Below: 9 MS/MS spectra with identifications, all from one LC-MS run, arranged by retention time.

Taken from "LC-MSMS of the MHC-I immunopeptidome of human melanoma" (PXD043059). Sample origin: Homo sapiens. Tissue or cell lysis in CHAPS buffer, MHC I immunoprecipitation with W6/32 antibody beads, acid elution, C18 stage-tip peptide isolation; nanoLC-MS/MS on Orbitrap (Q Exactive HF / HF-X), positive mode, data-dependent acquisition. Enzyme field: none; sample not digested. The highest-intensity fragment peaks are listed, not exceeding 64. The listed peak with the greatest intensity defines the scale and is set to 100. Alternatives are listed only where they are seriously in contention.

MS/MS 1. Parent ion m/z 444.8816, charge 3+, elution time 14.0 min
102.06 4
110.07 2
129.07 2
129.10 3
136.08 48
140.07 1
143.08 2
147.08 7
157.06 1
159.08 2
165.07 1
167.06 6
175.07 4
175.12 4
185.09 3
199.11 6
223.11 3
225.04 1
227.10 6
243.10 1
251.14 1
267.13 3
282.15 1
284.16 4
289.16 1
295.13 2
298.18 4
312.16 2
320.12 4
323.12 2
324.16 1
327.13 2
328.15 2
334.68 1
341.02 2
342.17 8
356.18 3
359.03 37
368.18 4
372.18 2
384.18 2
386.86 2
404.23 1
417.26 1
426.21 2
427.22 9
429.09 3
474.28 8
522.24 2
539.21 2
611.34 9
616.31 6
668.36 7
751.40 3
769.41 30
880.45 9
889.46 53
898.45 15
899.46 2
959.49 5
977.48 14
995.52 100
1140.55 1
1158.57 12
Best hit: SSYPETGHGKNR
Posterior probability: 0.99
Formula: C55H85N19O20; Mass error: +0.9 ppm; Share of listed intensity explained: 41%; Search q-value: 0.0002
Ions assigned:
y1	175.12
y2	289.16
y3	417.26
y4	474.28
y5	611.34
y6	668.36
y6^2	334.68
y7	769.41
y8	898.45
y10	1158.57
y10^3	386.86
b2	175.07
y7-H2O	751.40
y8-H2O	880.45
y9-H2O	977.48
y10-H2O	1140.55
b2-H2O	157.06
b3-H2O	320.12
a2	147.08
internal TG	159.08
internal PE-CO	199.11
internal PE	227.10
E immonium	102.06
H immonium	110.07
Y immonium	136.08

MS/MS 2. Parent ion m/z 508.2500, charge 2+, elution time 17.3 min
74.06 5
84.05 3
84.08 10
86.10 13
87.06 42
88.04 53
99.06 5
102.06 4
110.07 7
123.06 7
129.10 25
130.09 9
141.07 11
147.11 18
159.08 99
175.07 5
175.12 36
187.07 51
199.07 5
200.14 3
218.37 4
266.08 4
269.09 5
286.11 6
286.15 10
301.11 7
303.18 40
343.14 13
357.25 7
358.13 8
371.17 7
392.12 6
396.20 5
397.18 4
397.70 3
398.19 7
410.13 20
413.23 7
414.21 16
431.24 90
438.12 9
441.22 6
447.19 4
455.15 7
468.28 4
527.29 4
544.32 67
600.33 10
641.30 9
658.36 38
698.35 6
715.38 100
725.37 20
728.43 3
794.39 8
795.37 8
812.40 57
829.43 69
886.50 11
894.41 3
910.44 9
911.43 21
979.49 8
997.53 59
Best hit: DANGNIQQR
Posterior probability: 0.99
Formula: C39H66N16O16; Mass error: +1.2 ppm; Share of listed intensity explained: 68%; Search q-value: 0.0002
Ions assigned:
y1	175.12
y2	303.18
y3	431.24
y4	544.32
y5	658.36
y6	715.38
y7	829.43
b2	187.07
b3	301.11
b4	358.13
y2-NH3	286.15
y3-H2O	413.23
y3-NH3	414.21
y4-NH3	527.29
y6-NH3	698.35
y7-NH3	812.40
b5-NH3	455.15
a1	88.04
a2	159.08
internal NGN	286.11
Q-NH3 immonium	84.05
L/I immonium	86.10
N immonium	87.06

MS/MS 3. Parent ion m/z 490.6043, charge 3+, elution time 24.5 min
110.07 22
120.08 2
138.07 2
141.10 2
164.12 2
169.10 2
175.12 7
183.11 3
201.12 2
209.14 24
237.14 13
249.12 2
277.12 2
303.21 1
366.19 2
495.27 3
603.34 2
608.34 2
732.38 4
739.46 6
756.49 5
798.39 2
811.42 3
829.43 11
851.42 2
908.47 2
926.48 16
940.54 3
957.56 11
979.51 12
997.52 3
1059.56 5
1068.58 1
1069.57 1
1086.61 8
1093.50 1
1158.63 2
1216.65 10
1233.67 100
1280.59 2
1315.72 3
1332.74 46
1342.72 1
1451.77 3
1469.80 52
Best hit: HVFESNPSIRKR
Posterior probability: 0.99
Formula: C64H104N22O18; Mass error: +0.8 ppm; Share of listed intensity explained: 79%; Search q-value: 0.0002
Ions assigned:
y1	175.12
y2	303.21
y6	756.49
y8	957.56
y9	1086.61
y10	1233.67
y11	1332.74
b2	237.14
y6-NH3	739.46
y8-NH3	940.54
y9-NH3	1069.57
y10-NH3	1216.65
y10-H2O^2	608.34
y11-NH3	1315.72
b3-H2O	366.19
a2	209.14
precursor	1469.80
internal SI-H2O	183.11
internal SI	201.12
internal FE-CO	249.12
internal FE	277.12
H immonium	110.07
F immonium	120.08

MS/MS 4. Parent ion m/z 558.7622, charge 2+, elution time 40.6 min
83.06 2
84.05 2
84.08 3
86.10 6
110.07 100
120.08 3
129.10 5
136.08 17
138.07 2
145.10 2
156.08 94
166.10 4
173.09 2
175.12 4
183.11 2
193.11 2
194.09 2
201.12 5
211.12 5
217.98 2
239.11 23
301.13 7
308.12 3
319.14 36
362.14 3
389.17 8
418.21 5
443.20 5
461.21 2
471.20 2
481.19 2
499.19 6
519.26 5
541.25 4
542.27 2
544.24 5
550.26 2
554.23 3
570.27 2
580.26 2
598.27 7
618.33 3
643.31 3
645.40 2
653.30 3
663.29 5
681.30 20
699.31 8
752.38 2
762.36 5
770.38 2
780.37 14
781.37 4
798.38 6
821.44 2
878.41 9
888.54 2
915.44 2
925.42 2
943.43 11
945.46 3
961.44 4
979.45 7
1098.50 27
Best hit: HTMEVTVYH
Posterior probability: 0.99
Formula: C49H73N13O15S; Mass error: +2.6 ppm; Share of listed intensity explained: 76%; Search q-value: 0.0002
Ions assigned:
y1	156.08
y2	319.14
y3	418.21
y4	519.26
y5	618.33
y7	878.41
y8	979.45
b2	239.11
b4	499.19
b5	598.27
b6	699.31
b7	798.38
b8	961.44
y1-H2O	138.07
y2-H2O	301.13
b4-H2O	481.19
b5-H2O	580.26
b6-H2O	681.30
b7-H2O	780.37
b8-H2O	943.43
a2	211.12
a4	471.20
a5	570.27
a7	770.38
internal VT-H2O	183.11
internal VT	201.12
internal TME	362.14
internal TMEV	461.21
E-H2O immonium	84.05
H immonium	110.07
Y immonium	136.08

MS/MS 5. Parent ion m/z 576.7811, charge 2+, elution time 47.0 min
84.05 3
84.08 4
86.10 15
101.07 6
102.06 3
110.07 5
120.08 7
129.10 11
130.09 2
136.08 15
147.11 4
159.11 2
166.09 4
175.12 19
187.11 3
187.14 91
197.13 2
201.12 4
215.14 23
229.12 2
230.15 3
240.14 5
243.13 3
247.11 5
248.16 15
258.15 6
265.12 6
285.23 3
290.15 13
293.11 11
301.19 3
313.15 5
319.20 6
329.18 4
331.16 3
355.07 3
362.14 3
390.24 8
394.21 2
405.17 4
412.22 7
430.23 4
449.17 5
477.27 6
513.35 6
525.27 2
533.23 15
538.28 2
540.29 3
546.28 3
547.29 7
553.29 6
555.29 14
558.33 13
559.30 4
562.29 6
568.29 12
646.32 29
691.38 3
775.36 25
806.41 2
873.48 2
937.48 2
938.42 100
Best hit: TIYEIQDDR
Posterior probability: 0.99
Formula: C49H77N13O19; Mass error: +1.5 ppm; Share of listed intensity explained: 63%; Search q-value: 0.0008
Ions assigned:
y1	175.12
y2	290.15
y3	405.17
y4	533.23
y5	646.32
y6	775.36
y7	938.42
b2	215.14
b2-H2O	197.13
a2	187.14
internal EI	243.13
internal YE-CO	265.12
internal YE	293.11
E-H2O immonium	84.05
L/I immonium	86.10
Q immonium	101.07
E immonium	102.06
Y immonium	136.08

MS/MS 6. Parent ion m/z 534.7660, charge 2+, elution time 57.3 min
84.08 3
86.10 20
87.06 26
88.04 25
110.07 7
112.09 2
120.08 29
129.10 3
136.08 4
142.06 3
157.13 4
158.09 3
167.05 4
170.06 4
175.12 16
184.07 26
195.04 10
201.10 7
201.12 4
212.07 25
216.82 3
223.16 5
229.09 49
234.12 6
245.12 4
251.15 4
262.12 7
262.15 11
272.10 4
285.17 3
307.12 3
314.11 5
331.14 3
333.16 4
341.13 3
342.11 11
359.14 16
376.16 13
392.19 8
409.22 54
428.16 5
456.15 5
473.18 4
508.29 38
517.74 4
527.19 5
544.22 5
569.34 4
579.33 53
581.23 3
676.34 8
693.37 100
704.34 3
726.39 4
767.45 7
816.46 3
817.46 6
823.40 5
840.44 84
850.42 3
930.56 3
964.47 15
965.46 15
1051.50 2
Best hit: NNFNAVFSR
Posterior probability: 0.99
Formula: C47H69N15O14; Mass error: +2.4 ppm; Share of listed intensity explained: 70%; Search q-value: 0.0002
Ions assigned:
y1	175.12
y2	262.15
y3	409.22
y4	508.29
y5	579.33
y6	693.37
y7	840.44
b2	229.09
b3	376.16
y1-NH3	158.09
y2-NH3	245.12
y3-NH3	392.19
y6-NH3	676.34
y7-NH3	823.40
b2-NH3	212.07
b3-NH3	359.14
b4-NH3	473.18
b5-NH3	544.22
a1	87.06
a2	201.10
internal NF-CO	234.12
internal NF	262.12
internal FNA	333.16
R-NH3 immonium	112.09
F immonium	120.08

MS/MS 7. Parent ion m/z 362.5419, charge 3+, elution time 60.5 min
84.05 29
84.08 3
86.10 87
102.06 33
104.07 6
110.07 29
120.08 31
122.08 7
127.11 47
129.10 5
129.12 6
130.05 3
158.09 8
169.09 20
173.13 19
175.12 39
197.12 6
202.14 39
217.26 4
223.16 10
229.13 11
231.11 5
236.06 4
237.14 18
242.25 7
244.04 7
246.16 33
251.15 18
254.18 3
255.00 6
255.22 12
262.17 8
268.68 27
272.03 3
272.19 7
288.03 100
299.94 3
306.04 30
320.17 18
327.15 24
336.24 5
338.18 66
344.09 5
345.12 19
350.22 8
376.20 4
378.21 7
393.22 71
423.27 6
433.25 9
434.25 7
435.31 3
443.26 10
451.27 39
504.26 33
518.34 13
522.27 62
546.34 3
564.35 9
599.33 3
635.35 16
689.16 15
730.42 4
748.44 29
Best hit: TVHLIEFAR
Posterior probability: 0.99
Formula: C50H80N14O13; Mass error: +0.9 ppm; Share of listed intensity explained: 63%; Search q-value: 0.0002
Ions assigned:
y1	175.12
y2	246.16
y3	393.22
y3^2	197.12
y4	522.27
y5	635.35
y6	748.44
y7^2	443.26
b3	338.18
b4	451.27
b5	564.35
y1-NH3	158.09
y2-NH3	229.13
y3-NH3	376.20
y4-H2O	504.26
y6-H2O	730.42
y7-H2O^2	434.25
b3-H2O	320.17
b4-H2O	433.25
b5-H2O	546.34
a2	173.13
a4	423.27
internal HL-CO	223.16
internal VH	237.14
internal HL	251.15
internal VHL	350.22
E-H2O immonium	84.05
L/I immonium	86.10
E immonium	102.06
H immonium	110.07
F immonium	120.08

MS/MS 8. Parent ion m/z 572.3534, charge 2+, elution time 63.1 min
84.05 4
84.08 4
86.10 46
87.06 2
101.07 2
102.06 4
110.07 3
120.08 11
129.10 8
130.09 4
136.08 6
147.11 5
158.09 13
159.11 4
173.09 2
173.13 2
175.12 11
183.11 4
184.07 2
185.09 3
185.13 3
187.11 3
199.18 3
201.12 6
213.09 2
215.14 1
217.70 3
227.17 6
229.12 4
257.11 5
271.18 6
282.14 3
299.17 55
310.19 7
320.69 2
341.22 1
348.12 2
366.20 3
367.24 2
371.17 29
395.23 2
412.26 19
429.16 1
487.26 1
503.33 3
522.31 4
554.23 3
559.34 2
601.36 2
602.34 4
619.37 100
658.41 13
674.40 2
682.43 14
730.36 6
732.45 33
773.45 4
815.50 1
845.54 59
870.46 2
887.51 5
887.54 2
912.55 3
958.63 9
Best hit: NAILIPPHLR
Posterior probability: 0.99
Formula: C53H90N16O12; Mass error: -0.1 ppm; Share of listed intensity explained: 67%; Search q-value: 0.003
Ions assigned:
y1	175.12
y4	522.31
y5	619.37
y5^2	310.19
y6	732.45
y7	845.54
y8	958.63
b3	299.17
b4	412.26
y5-NH3	602.34
b3-NH3	282.14
b4-NH3	395.23
a1	87.06
a2	158.09
a3	271.18
internal AI	185.13
internal IL-CO	199.18
internal IL	227.17
L/I immonium	86.10
H immonium	110.07

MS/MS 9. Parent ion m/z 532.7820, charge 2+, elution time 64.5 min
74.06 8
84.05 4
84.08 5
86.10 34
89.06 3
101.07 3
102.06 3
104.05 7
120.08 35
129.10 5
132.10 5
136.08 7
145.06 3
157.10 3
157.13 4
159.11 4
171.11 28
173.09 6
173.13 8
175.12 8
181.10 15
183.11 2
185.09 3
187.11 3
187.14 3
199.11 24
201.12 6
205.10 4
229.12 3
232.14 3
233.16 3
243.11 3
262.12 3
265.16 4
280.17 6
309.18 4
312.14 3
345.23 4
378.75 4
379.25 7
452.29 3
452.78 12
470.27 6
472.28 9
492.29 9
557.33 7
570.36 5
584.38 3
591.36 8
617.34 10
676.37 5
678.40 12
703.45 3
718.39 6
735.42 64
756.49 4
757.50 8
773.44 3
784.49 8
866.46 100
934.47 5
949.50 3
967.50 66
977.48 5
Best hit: PTMGSVFIGR
Posterior probability: 0.99
Formula: C47H77N13O13S; Mass error: +0.9 ppm; Share of listed intensity explained: 68%; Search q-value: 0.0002
Ions assigned:
y1	175.12
y2	232.14
y3	345.23
y4	492.29
y5	591.36
y6	678.40
y7	735.42
y8	866.46
y9	967.50
b2	199.11
y7-NH3	718.39
y9-H2O	949.50
b2-H2O	181.10
b3-H2O	312.14
a2	171.11
internal GS	145.06
internal SV-CO	159.11
internal SV	187.11
T immonium	74.06
L/I immonium	86.10
M immonium	104.05
F immonium	120.08